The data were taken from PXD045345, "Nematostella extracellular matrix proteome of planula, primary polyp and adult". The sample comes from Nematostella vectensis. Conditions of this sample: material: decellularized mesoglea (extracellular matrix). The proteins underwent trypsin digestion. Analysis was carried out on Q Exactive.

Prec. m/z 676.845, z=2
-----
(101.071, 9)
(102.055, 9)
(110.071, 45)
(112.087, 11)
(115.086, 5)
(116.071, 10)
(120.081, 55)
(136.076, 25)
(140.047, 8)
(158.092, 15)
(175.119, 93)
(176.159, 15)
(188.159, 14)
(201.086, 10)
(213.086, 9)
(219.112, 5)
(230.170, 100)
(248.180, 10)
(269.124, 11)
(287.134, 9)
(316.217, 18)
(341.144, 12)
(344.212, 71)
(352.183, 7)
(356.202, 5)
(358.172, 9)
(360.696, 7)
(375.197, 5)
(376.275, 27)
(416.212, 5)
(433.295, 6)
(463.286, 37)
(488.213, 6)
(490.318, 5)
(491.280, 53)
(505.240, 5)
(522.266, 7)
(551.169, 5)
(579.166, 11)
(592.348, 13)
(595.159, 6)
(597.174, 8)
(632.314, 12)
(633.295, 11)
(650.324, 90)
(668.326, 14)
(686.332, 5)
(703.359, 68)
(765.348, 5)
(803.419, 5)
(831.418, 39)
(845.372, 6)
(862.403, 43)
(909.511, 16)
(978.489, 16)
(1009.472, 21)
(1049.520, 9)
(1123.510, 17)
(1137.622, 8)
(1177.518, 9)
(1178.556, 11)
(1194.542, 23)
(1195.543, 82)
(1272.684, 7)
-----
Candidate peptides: {"(tmt)-NFPDQFAER": "99%"}
Monoisotopic mass: 1351.6724 Da; Bonds covered: 8 of 8; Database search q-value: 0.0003; Protein: Peptidase M14 domain-containing protein (NEMVEDRAFT_v1g836, A7SWF6); Protein positions: 140-148; Species: Nematostella vectensis; Measured neutral mass: 1351.675 Da
Identified fragments: {"101.07": "immonium Q", "102.06": "immonium E", "112.09": "immonium R-NH3", "120.08": "immonium F", "158.09": "y1-NH3", "175.12": "y1", "201.09": "internal AE", "213.09": "internal PD", "219.11": "internal FA", "230.17": "intact tag", "287.13": "y2-NH3", "316.22": "a1", "341.14": "internal PDQ", "344.21": "b1", "358.17": "y3-NH3", "375.20": "y3", "463.29": "a2", "488.21": "internal FPDQ", "491.28": "b2", "505.24": "y8^2", "522.27": "y4", "632.31": "y5-H2O", "633.30": "y5-NH3", "650.32": "y5", "668.33": "parent-NH3^2", "686.33": "b4-NH3", "703.36": "b4", "765.35": "y6", "803.42": "a5", "831.42": "b5", "845.37": "y7-NH3", "862.40": "y7", "978.49": "b6", "1009.47": "y8", "1049.52": "b7", "1178.56": "b8"}